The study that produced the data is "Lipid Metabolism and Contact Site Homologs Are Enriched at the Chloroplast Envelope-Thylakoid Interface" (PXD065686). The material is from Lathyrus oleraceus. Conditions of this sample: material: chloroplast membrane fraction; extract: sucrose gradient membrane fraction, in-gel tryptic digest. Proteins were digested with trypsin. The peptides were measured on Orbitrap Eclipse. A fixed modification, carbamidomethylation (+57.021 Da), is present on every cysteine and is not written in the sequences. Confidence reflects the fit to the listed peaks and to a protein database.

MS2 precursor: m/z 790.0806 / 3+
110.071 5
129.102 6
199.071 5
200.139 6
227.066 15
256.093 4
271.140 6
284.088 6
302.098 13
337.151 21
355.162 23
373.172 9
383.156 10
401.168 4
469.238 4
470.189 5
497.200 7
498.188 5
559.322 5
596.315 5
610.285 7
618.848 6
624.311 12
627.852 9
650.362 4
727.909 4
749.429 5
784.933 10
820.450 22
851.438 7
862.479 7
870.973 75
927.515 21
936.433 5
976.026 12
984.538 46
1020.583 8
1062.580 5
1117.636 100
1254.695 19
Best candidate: EDGVNITANSLHPGTIVTNLFR (very strong)
Mods: none
Chemical formula: C103H166N30O34
Precursor mass error: +0.7 ppm
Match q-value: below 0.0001
Measured neutral mass: 2367.220 Da
Identified fragments: 1117.636 is y10, 870.973 is y16++, 984.538 is y18++, 820.450 is y15++, 927.515 is y17++, 1254.695 is y11, 227.066 is b2-H2O, 302.098 is b3, 976.026 is y18-NH3++, 784.933 is y14++, 383.156 is b4-H2O, 627.852 is y11++, 373.172 is a4, 1020.583 is y9, 497.200 is b5-H2O, 610.285 is b6-H2O, 284.088 is b3-H2O, 618.848 is y11-H2O++, 271.140 is int. GVN, 110.071 is imm H, 559.322 is y10++, 749.429 is y6, 1062.580 is y20++, 498.188 is b5-NH3, 650.362 is y5, 727.909 is y13++, 401.168 is b4